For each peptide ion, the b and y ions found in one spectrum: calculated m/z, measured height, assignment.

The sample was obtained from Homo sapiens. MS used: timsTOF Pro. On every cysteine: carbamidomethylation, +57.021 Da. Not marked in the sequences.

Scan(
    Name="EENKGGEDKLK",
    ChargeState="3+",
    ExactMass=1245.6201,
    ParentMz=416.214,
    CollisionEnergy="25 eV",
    mzs=np.array([252.163,503.319,388.292,260.197,632.361,746.404,559.296,689.383,437.753,615.273,987.438]),
    intensities=np.array([100,98,86,79,66,64,55,43,42,30,29]),
    annotation=["y4++","y4","y3","y2","y5","y7","y10++","y6","y8++","b6","b9"]
)

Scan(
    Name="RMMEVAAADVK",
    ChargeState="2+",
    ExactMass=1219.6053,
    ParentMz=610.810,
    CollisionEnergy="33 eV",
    mzs=np.array([975.439,647.300,789.375,1064.511,718.337,246.181,933.471,432.245,419.189,503.282,574.320,1074.507,361.208,802.430,860.412,673.388,548.232]),
    intensities=np.array([100,63,50,49,48,42,38,36,27,21,18,17,16,16,14,13,8]),
    annotation=["b9","b5","b7","y10","b6","y2","y9","y4","b3","y5","y6","b10","y3","y8","b8","y7","b4"]
)

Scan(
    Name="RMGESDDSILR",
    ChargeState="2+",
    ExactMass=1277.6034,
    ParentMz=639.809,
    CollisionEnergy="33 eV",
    mzs=np.array([791.299,676.272,488.319,603.346,991.415,991.469,878.331,805.405,1122.510,401.287,561.245,288.203,345.170,1104.499,474.213,288.149,718.373,934.448]),
    intensities=np.array([100,83,78,64,22,18,17,17,16,16,16,14,12,12,9,8,8,3]),
    annotation=["b7","b6","y4","y5","b9","y9","b8","y7","y10","y3","b5","y2","b3","b10","b4","b2","y6","y8"]
)

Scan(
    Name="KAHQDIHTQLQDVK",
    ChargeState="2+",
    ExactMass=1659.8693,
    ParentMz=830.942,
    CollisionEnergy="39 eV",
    mzs=np.array([831.457,489.267,580.284,361.208,337.198,246.181,830.427,693.368,968.516,730.409,1059.533,602.351,1081.600,1172.617,931.474,1196.627,1324.686,465.257]),
    intensities=np.array([100,45,42,34,31,27,27,25,25,21,20,16,12,12,7,6,6,6]),
    annotation=["y7","y4","b5","y3","b3","y2","b7","b6","y8","y6","b9","y5","y9","b10","b8","y10","y11","b4"]
)